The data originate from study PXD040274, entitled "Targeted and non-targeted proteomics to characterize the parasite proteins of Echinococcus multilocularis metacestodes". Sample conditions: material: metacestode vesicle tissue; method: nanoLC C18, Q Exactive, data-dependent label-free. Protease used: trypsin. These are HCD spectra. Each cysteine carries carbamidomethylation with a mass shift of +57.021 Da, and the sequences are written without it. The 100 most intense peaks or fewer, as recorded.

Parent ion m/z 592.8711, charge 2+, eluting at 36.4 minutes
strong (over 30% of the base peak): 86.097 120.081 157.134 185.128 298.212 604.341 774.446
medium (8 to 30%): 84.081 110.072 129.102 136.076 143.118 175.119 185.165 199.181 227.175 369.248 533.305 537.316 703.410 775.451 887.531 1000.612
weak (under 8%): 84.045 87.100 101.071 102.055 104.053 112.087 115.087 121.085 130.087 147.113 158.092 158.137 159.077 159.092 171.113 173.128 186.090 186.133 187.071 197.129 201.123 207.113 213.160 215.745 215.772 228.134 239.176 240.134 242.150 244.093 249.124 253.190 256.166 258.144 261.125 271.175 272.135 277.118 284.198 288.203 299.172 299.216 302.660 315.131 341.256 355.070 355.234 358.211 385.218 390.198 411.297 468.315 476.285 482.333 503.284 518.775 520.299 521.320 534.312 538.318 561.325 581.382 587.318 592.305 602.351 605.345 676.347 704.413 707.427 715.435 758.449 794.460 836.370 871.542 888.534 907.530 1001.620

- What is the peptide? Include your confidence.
  AILLAVAGTSLR (very strong)

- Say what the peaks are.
  86.097: immonium L/I
87.100: immonium L/I isotope
112.087: immonium R-NH3
157.134: a(2)
158.092: y(1)-NH3
158.137: a(2) isotope
159.077: internal GT
173.128: internal SL-CO
175.119: y(1)
185.128: b(2)
186.133: b(2) isotope
199.181: internal IL-CO
201.123: internal SL
227.175: internal IL
228.134: internal VAG
242.150: internal AVA
271.175: y(2)-NH3
288.203: y(2)
298.212: b(3)
299.172: internal AVAG
299.216: b(3) isotope
355.234: internal LAVA
358.211: y(3)-NH3
411.297: b(4)
476.285: y(4)
482.333: b(5)
533.305: y(5)
534.312: y(5) isotope
587.318: y(6)-NH3
604.341: y(6)
605.345: y(6) isotope
703.410: y(7)
704.413: y(7) isotope
774.446: y(8)
775.451: y(8) isotope
887.531: y(9)
888.534: y(9) isotope
1000.612: y(10)
1001.620: y(10) isotope
Looks chimeric with: GLLNAIVINEK (2+), giving y(1) 147.113, b(2) 171.113, b(3) 284.198, y(3) 390.198, y(4) 503.284, y(5) 602.351, y(6) 715.435